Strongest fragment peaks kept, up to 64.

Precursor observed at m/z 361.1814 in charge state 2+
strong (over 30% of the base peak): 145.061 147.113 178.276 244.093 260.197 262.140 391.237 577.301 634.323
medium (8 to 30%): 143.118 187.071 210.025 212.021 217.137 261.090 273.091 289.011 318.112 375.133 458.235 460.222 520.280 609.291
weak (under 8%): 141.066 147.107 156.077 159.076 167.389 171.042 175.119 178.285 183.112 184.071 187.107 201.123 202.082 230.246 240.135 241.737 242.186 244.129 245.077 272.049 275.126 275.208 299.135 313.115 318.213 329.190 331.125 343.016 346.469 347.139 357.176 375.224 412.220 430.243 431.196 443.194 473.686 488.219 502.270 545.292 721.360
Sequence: SGGEMLK, 99%
Modifications: none
Calculated mass: 720.3476 Da
Intensity explained: 61%
Bonds covered: 6 of 6
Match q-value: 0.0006
Measured neutral mass: 720.348 Da
Order not fixed by the main ion series: none
Annotated peaks: y1 at 147.113; y2 at 260.197; y3 at 391.237; y4 at 520.280; y5 at 577.301; y6 at 634.323; b2 at 145.061; b3 at 202.082; b4 at 331.125; y2-18 at 242.186; y4-18 at 502.270; b3-18 at 184.071; b4-18 at 313.115; int(GE-28) at 159.076; int(GE) at 187.071; int(GGE) at 244.093; int(EM) at 261.090; int(GEM) at 318.112; int(GGEM) at 375.133; int(GEML) at 431.196

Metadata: Species listed for the study: Homo sapiens and Mus musculus. The sample: genotype: JMJD5 wild type. The digestion used trypsin. Which instrument and fragmentation? Orbitrap Fusion Lumos and HCD.